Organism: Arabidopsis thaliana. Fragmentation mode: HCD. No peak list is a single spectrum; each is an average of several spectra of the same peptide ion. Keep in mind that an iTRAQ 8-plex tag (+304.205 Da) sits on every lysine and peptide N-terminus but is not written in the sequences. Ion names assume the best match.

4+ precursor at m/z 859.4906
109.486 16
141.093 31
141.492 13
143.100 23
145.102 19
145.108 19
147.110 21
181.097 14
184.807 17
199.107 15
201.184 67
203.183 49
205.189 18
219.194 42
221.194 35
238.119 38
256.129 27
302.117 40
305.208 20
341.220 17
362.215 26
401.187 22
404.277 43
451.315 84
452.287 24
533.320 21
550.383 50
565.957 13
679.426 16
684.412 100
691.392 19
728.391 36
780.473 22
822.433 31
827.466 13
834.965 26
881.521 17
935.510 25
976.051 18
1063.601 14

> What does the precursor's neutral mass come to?
Computed: 3433.933 Da. Method: (m/z − 1.00728) × 4.

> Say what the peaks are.
y1 +K = 451.315; y2 +V = 550.383; y3 +E = 679.426; y4 +T = 780.473; y5 +T = 881.521; b1 +V = 404.277; b2 +E = 533.320; b4 +TG = 691.392; b5 +M = 822.433; b6 +I = 935.510; b7^2 +K = 684.412; b10^2 +PGM[Oxidation] = 834.965; b13-NH3^2 = 976.051; internal PT-H2O = 181.097; internal PT = 199.107; internal PTG-H2O = 238.119; internal PTG = 256.129; internal PGM[Oxidation] = 302.117; internal PGM[Oxidation]V = 401.187; whole tag = 305.208

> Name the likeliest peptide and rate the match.
- VETGMIKPGM[Oxidation]VVTFAPTGLTTEVK (99%)

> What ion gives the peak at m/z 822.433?
m/z: 822.433 | Ion: b5 | Description: the first 5 residues (VETGM), charge 1+

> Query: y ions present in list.
y1, y2, y3, y4 and y5.